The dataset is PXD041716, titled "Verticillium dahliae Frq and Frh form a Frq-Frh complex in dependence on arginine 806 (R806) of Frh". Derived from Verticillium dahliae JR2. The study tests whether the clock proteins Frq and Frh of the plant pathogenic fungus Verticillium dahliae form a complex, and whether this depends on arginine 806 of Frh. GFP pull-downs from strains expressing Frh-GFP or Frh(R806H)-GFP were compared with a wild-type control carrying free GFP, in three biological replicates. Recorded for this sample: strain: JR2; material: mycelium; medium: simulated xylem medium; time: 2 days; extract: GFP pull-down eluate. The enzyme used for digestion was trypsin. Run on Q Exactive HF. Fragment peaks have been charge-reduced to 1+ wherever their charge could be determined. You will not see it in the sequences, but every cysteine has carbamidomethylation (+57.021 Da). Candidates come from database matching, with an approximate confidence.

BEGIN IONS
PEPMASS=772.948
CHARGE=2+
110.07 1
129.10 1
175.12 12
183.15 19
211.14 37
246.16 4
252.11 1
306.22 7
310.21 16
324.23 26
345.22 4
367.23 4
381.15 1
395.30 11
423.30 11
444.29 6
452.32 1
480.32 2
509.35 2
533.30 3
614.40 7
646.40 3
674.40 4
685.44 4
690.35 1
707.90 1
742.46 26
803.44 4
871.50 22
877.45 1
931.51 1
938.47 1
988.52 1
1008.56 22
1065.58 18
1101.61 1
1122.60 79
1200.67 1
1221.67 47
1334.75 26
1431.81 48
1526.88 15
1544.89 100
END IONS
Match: LPLVGGHEGAGIVVAR
Certainty: 99%
Modifications: none | Calculated monoisotopic mass: 1543.8835 Da | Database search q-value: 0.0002 | Protein match: alcohol dehydrogenase (BJF96_g4110, A0A2J8CIU0) | Protein positions: 63-78 | Organism: Verticillium dahliae | Precursor neutral mass: 1543.881 Da
Assignments: 175.12 (y1); 246.16 (y2); 345.22 (y3); 444.29 (y4); 614.40 (y6); 685.44 (y7); 742.46 (y8); 871.50 (y9); 1008.56 (y10); 1065.58 (y11); 533.30 (y11++); 1122.60 (y12); 1221.67 (y13); 1334.75 (y14); 1431.81 (y15); 211.14 (b2); 324.23 (b3); 423.30 (b4); 480.32 (b5); 674.40 (b7); 803.44 (b8); 988.52 (b11); 1101.61 (b12); 1200.67 (b13); 306.22 (b3-H2O); 183.15 (a2); 395.30 (a4); 452.32 (a5); 646.40 (a7); 1544.89 (precursor); 252.11 (internal GGH); 310.21 (internal PLV); 367.23 (internal PLVG); 381.15 (internal GGHE); 110.07 (imm H)